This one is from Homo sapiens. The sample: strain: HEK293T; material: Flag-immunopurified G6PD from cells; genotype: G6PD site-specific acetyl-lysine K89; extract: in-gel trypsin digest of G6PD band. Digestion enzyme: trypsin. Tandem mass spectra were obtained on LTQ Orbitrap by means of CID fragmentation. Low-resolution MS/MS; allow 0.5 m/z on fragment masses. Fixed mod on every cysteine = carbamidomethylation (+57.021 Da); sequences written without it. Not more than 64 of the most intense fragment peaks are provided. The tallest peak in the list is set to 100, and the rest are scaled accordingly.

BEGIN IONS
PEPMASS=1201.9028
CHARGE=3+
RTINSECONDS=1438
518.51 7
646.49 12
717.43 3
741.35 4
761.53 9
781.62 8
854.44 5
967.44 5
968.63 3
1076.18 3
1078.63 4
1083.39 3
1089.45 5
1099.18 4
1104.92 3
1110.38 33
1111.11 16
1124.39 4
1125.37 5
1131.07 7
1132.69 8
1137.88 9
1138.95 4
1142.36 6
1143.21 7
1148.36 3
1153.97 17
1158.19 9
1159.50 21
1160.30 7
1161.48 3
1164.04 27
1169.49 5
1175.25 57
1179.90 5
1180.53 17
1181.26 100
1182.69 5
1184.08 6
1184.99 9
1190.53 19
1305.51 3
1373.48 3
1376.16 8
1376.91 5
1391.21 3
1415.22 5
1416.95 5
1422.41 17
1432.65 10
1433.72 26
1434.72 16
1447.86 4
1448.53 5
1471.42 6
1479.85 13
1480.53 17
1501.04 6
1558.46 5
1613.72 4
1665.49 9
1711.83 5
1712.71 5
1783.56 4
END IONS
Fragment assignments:
ion	m/z
y5	646.49
y6	761.53
y13	1433.72
y13 2+	717.43
y14 2+	781.62
y24 2+	1376.16
y25 2+	1432.65
y26 2+	1501.04
y30 3+	1164.04
b6	741.35
b7	854.44
b8	967.44
b14	1711.83
b25 2+	1422.41
b26 2+	1479.85
b29 3+	1110.38
b9-NH3	1078.63
b8 isotope	968.63
y13 isotope	1434.72
b14 isotope	1712.71
Sequence: DVM(+15.99)QNHLLQMLCLVAMEKPASTNSDDVRDEK
Match probability: 0.90
Elemental formula: C148H247N43O53S4; Calculated mass: 3602.6837 Da; Error: +0.8 ppm; Matched intensity: 33%; Cleavages seen: 11 of 30; From protein: Glucose-6-phosphate 1-dehydrogenase (G6PD, P11413); Protein positions: 258-288; Precursor neutral mass: 3602.687 Da